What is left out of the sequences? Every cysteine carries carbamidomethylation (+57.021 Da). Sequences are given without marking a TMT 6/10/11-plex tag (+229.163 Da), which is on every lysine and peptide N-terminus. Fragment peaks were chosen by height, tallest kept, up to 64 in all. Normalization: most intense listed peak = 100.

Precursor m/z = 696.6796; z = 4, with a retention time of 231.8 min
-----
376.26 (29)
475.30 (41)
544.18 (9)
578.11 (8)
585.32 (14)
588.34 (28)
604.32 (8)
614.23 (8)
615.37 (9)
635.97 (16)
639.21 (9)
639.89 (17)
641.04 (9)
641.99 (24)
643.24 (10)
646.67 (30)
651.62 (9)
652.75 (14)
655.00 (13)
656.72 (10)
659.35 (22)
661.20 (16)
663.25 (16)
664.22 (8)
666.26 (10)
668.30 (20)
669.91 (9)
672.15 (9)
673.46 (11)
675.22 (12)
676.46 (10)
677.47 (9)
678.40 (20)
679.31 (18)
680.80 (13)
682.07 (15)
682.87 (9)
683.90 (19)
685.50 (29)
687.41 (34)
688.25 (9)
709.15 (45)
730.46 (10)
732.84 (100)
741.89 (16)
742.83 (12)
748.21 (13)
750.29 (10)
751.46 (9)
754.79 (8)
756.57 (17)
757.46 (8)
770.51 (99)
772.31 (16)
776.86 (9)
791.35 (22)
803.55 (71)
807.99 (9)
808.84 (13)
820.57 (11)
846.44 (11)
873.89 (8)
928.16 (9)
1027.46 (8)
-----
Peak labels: {"732.84": "b13-H2O++", "475.30": "y2+", "376.26": "y1+", "588.34": "y3+", "641.99": "b11++", "659.35": "y4+", "741.89": "b13++", "730.46": "y5+", "807.99": "y11++"}
Assignment: AAVIVGCIGVIAEVDKAALVK [99%]
Modified residues: only the fixed ones
Monoisotopic mass: 2782.6963 Da
Precursor mass error: -2.5 ppm
Matched intensity: 24%
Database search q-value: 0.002
Organism: Rattus norvegicus
Precursor neutral mass: 2782.689 Da
Stretches of unproven order: A1-V10, A12-E13, V14-K16

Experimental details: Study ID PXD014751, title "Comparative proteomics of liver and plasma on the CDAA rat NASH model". Species: Rattus norvegicus. The sample: strain: Han Wistar (RjHan:WI); time: 12 weeks on diet; diet: CDAA and CSAA animals mixed in one TMT plex. The digestion used trypsin. The fragmentation method was CID, and the measurements were made on Orbitrap Fusion Lumos. Fragments were measured at unit resolution, so match them within 0.5 m/z.